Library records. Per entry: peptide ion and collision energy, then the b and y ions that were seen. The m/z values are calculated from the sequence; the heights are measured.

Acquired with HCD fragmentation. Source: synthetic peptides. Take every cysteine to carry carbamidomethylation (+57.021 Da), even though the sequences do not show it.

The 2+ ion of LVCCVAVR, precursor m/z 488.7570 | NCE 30
175.12 / 9 "y1"; 213.16 / 13 "b2"; 274.19 / 3 "y2"; 345.22 / 12 "y3"; 373.19 / 4 "b3"
382.68 / 22 "y6^2+"; 432.21 / 3 "y7^2+"; 444.29 / 14 "y4"; 604.32 / 28 "y5"; 764.35 / 100 "y6"
863.42 / 11 "y7"

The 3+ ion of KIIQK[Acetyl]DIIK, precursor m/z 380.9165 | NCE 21
147.11 / 74 "y1"; 242.19 / 12 "b2"; 260.20 / 51 "y2"; 327.22 / 18 "b5^2+"; 329.71 / 16 "y5^2+"
355.27 / 40 "b3"; 373.28 / 36 "y3"; 384.73 / 27 "b6^2+"; 393.74 / 18 "y6^2+"; 450.28 / 20 "y7^2+"
483.33 / 39 "b4"; 488.31 / 100 "y4"; 653.43 / 6 "b5"; 658.41 / 65 "y5"; 768.46 / 30 "b6"
786.47 / 5 "y6"; 881.55 / 31 "b7"

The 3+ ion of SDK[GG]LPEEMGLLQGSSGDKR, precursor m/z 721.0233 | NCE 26
175.12 / 2 "y1"; 203.07 / 1 "b2"; 303.21 / 8 "y2"; 417.71 / 1 "y8^2+"; 445.20 / 11 "b3"
474.25 / 2 "y9^2+"; 551.25 / 1 "b9^2+"; 558.29 / 24 "b4"; 559.30 / 6 "y11^2+"; 562.29 / 1 "y5"
607.79 / 1 "b10^2+"; 624.82 / 2 "y12^2+"; 649.33 / 2 "y6"; 689.34 / 4 "y13^2+"; 706.35 / 11 "y7"
753.86 / 2 "y14^2+"; 784.38 / 2 "b6"; 802.39 / 100 "y15^2+"; 834.41 / 9 "y8"; 858.93 / 24 "y16^2+"
913.43 / 1 "b7"; 929.93 / 1 "b17^2+"; 947.49 / 5 "y9"; 980.00 / 3 "y17^2+"; 1101.49 / 2 "b9"
1117.60 / 2 "y11"; 1214.57 / 3 "b10"; 1327.66 / 1 "b11"

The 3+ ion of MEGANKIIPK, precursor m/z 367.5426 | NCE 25
235.67 / 4 "y4^2+"; 244.17 / 9 "y2"; 261.09 / 25 "b2"; 299.72 / 2 "y5^2+"; 318.11 / 4 "b3"
356.74 / 5 "y6^2+"; 357.25 / 100 "y3"; 389.15 / 2 "b4"; 392.26 / 5 "y7^2+"; 420.77 / 75 "y8^2+"
470.33 / 18 "y4"; 485.29 / 60 "y9^2+"; 503.19 / 4 "b5"; 598.43 / 4 "y5"; 631.29 / 10 "b6"
712.47 / 9 "y6"; 744.37 / 4 "b7"; 840.53 / 2 "y8"

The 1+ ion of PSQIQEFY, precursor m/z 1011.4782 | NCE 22
313.15 / 28 "b3"; 329.15 / 3 "y2"; 426.23 / 39 "b4"; 458.19 / 2 "y3"; 554.29 / 56 "b5"
586.25 / 23 "y4"; 683.34 / 95 "b6"; 699.33 / 9 "y5"; 827.39 / 6 "y6"; 830.40 / 100 "b7"
914.43 / 2 "y7"

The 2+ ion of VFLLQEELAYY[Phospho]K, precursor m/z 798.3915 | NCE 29
147.11 / 5 "y1"; 247.14 / 100 "b2"; 360.23 / 66 "b3"; 390.14 / 28 "y2"; 473.31 / 7 "b4"
553.21 / 34 "y3"; 562.24 / 6 "y8^2+"; 601.37 / 3 "b5"; 618.78 / 5 "y9^2+"; 624.24 / 36 "y4"
675.32 / 5 "y10^2+"; 730.41 / 2 "b6"; 737.33 / 21 "y5"; 748.86 / 4 "y11^2+"; 859.46 / 3 "b7"
866.37 / 19 "y6"; 972.54 / 1 "b8"; 995.41 / 41 "y7"; 1043.58 / 3 "b9"; 1123.47 / 22 "y8"
1236.55 / 69 "y9"; 1349.64 / 42 "y10"; 1496.71 / 4 "y11"

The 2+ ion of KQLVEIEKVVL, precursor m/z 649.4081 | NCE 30
132.10 / 7 "y1"; 231.17 / 33 "y2"; 257.16 / 10 "b2"; 330.24 / 2 "y3"; 356.22 / 2 "b6^2+"
370.24 / 15 "b3"; 458.33 / 8 "y4"; 469.31 / 19 "b4"; 484.79 / 8 "b8^2+"; 534.33 / 100 "b9^2+"
583.86 / 66 "b10^2+"; 587.38 / 6 "y5"; 598.36 / 15 "b5"; 700.46 / 5 "y6"; 711.44 / 19 "b6"
829.50 / 9 "y7"; 840.48 / 40 "b7"; 928.57 / 7 "y8"; 968.58 / 25 "b8"; 1041.66 / 10 "y9"
1067.65 / 18 "b9"; 1166.71 / 2 "b10"; 1169.71 / 4 "y10"

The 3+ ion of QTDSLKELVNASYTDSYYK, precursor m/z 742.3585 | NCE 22
147.11 / 8 "y1"; 230.11 / 15 "b2"; 560.27 / 15 "y4"; 564.80 / 8 "b10^2+"; 600.32 / 15 "b11^2+"
606.26 / 8 "y10^2+"; 675.30 / 15 "y5"; 776.35 / 62 "y6"; 840.91 / 8 "y14^2+"; 897.45 / 8 "y15^2+"
915.48 / 15 "b8"; 939.41 / 62 "y7"; 940.97 / 8 "y16^2+"; 998.48 / 38 "y17^2+"; 1014.55 / 23 "b9"
1026.44 / 100 "y8"; 1049.00 / 8 "y18^2+"; 1097.48 / 38 "y9"; 1211.52 / 46 "y10"

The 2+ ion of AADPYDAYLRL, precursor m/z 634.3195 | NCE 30
143.08 / 25 "b2"; 258.11 / 27 "b3"; 288.20 / 7 "y2"; 355.16 / 4 "b4"; 401.29 / 9 "y3"
457.24 / 4 "y7^2+"; 505.77 / 100 "y8^2+"; 518.22 / 1 "b5"; 563.28 / 18 "y9^2+"; 564.35 / 18 "y4"
635.39 / 33 "y5"; 704.29 / 1 "b7"; 750.41 / 57 "y6"; 913.48 / 36 "y7"; 1010.53 / 64 "y8"
1125.56 / 14 "y9"

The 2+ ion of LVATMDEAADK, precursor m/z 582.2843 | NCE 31
147.11 / 2 "y1"; 213.16 / 44 "b2"; 262.14 / 2 "y2"; 284.20 / 6 "b3"; 333.18 / 5 "y3"
404.21 / 5 "y4"; 440.69 / 2 "y8^2+"; 533.26 / 7 "y5"; 648.28 / 10 "y6"; 779.32 / 18 "y7"
880.37 / 24 "y8"; 951.41 / 100 "y9"; 1050.48 / 8 "y10"